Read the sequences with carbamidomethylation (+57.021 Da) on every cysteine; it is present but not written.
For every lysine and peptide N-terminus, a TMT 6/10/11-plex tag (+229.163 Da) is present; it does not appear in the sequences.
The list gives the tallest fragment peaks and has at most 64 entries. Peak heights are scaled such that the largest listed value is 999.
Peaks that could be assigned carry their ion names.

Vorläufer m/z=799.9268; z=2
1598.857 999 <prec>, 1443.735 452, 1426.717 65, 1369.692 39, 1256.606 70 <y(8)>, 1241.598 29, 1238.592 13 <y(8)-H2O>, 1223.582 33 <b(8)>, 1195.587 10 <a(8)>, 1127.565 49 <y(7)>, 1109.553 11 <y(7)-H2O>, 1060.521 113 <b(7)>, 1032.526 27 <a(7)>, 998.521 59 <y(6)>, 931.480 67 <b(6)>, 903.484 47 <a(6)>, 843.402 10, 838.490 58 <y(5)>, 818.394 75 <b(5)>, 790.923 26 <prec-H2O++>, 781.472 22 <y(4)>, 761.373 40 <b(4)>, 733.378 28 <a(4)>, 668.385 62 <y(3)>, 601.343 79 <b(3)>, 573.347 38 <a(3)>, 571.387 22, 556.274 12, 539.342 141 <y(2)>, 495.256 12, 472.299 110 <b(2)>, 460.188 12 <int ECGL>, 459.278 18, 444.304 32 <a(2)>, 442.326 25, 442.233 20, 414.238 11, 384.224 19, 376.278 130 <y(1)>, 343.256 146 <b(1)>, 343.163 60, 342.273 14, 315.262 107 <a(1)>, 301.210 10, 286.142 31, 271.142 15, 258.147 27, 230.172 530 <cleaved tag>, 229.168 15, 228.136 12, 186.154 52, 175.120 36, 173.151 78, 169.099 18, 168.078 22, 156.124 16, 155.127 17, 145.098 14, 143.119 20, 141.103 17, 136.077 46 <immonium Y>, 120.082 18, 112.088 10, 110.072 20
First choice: LEECGLEYK
Conf.: 0.99
Molecular formula: C65[13C]8H117N13[15N]2O22S
Error: -2.3 ppm
Bonds covered: 8 of 8
Source protein: Glutathione S-transferase (H16_A1090, Q0KCP0)
Observed mass: 1597.839 Da
Peptide ends: one end was not made by the enzyme
Residues whose order the peaks leave open: none

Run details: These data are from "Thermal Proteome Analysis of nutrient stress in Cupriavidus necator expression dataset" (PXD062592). The sample analysed here came from Cupriavidus necator H16. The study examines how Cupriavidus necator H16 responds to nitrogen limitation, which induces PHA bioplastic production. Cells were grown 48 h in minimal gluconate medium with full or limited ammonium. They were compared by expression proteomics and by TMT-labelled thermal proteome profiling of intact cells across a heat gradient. Sample details: strain: H16; material: cells. The digestion used trypsin. For these measurements the instrument was Q Exactive. Charge deconvolution was applied to those fragments whose charge was readable.